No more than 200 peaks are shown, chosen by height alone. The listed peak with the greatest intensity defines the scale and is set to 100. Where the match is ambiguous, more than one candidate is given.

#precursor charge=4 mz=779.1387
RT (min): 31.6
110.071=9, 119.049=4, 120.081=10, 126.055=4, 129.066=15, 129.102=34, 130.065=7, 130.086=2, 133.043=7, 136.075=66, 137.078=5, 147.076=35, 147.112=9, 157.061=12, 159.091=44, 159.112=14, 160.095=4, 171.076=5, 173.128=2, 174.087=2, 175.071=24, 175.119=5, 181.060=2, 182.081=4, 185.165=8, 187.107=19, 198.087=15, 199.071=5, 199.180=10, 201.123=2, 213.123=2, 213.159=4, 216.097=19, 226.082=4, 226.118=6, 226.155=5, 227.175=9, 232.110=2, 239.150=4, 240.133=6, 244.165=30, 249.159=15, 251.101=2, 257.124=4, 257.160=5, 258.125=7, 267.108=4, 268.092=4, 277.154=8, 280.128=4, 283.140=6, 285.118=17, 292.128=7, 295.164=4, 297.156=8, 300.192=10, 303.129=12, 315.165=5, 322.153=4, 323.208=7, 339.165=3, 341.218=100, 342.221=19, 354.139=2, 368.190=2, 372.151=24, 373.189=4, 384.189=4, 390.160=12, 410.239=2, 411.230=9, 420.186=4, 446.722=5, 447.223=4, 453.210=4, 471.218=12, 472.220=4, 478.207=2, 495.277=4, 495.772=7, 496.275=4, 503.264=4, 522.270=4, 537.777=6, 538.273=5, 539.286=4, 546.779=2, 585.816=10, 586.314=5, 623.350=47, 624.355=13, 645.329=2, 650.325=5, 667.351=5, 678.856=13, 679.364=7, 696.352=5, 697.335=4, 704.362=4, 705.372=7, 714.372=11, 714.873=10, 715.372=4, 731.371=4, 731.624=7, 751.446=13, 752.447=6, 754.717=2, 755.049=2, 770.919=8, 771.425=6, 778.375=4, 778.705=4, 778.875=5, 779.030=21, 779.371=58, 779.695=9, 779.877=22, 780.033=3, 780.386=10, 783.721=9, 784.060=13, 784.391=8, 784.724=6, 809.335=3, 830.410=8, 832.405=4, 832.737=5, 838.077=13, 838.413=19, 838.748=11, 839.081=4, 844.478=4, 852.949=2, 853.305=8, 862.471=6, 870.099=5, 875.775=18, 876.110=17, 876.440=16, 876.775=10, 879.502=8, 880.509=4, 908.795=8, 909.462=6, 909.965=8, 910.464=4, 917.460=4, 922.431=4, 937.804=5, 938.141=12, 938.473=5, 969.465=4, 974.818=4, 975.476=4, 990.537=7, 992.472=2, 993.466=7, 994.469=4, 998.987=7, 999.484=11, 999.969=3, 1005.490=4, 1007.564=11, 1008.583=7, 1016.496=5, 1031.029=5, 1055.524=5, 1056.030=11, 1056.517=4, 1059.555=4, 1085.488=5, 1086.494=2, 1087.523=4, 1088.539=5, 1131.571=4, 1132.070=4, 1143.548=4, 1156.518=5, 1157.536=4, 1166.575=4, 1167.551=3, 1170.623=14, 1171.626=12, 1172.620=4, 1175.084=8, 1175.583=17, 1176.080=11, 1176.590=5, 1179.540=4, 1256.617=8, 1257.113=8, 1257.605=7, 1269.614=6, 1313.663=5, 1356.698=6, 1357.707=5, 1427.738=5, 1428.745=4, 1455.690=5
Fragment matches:
  147.112 y1
  244.165 y2
  341.218 y3
  623.350 y6
  751.446 y7
  879.502 y8
  1007.564 y9
  1170.623 y10
  585.816 y10++
  1356.698 y11
  678.856 y11++
  1427.738 y12
  714.372 y12++
  770.919 y13++
  909.965 y15++
  1031.029 y17++
  1131.571 y19++
  754.717 y19+++
  1175.084 y20++
  783.721 y20+++
  1256.617 y21++
  838.077 y21+++
  875.775 y22+++
  908.795 y23+++
  937.804 y24+++
  175.071 b2
  303.129 b3
  390.160 b4
  129.102 y1-H2O
  130.086 y1-NH3
  226.155 y2-H2O
  323.208 y3-H2O
  862.471 y8-NH3
  990.537 y9-NH3
  495.772 y9-NH3++
  1166.575 y20-NH3++
  157.061 b2-H2O
  285.118 b3-H2O
  372.151 b4-H2O
  471.218 b5-H2O
  147.076 a2
  159.112 internal SV-CO
  185.165 internal VL-CO
  187.107 internal SV
  198.087 internal SQ-H2O
  213.159 internal VL
  216.097 internal SQ
  226.118 internal QP
  249.159 internal LY-CO
  251.101 internal YS
  257.124 internal QQ
  257.160 internal QK
  258.125 internal AW
  277.154 internal LY
  283.140 internal PGQ
  292.128 internal YQ
  297.156 internal QSV-H2O
  300.192 internal SVL
  315.165 internal QSV
  420.186 internal YQQ
  478.207 internal WYQ
  136.075 imm(Y)
  159.091 imm(W)
  137.078 imm(Y) iso1
  160.095 imm(W) iso1
  342.221 y3 iso1
  472.220 b5-H2O iso1
  496.275 y9-NH3++ iso1
  586.314 y10++ iso1
  624.355 y6 iso1
  679.364 y11++ iso1
  714.873 y12++ iso1
  715.372 y12++ iso2
  752.447 y7 iso1
  755.049 y19+++ iso1
  771.425 y13++ iso1
  784.060 y20+++ iso1
  784.391 y20+++ iso2
  784.724 y20+++ iso3
  838.413 y21+++ iso1
  838.748 y21+++ iso2
  839.081 y21+++ iso3
  876.110 y22+++ iso1
  876.440 y22+++ iso2
  876.775 y22+++ iso3
  880.509 y8 iso1
  910.464 y15++ iso1
  938.141 y24+++ iso1
  938.473 y24+++ iso2
  1132.070 y19++ iso1
  1171.626 y10 iso1
  1172.620 y10 iso2
  1175.583 y20++ iso1
  1176.080 y20++ iso2
  1176.590 y20++ iso3
  1257.113 y21++ iso1
  1257.605 y21++ iso2
  1357.707 y11 iso1
  1428.745 y12 iso1
Peptide: SSQSVLYSSNNKN[Deamidated]YLAWYQQKPGQPPK
ID confidence: 0.50
Other candidates: SSQSVLYSSNN[Deamidated]KNYLAWYQQKPGQPPK [0.40]; SSQSVLYSSN[Deamidated]NKNYLAWYQQKPGQPPK [0.05]
The doubt is over which residue is modified.
Source protein: Immunoglobulin kappa variable 4-1 (IGKV4-1, P06312); Protein positions: 45-71; Protein's organism: Homo sapiens; Precursor neutral mass: 3112.526 Da

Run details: The material is from Homo sapiens. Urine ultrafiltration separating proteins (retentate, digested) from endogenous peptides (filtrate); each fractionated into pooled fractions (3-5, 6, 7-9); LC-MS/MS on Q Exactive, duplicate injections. Sample conditions: material: urine; clinical group: healthy; extract: protein fraction (ultrafiltration retentate, digested); fraction: fraction 7-9; method: LC-MS/MS, Q Exactive. Frag. method: HCD.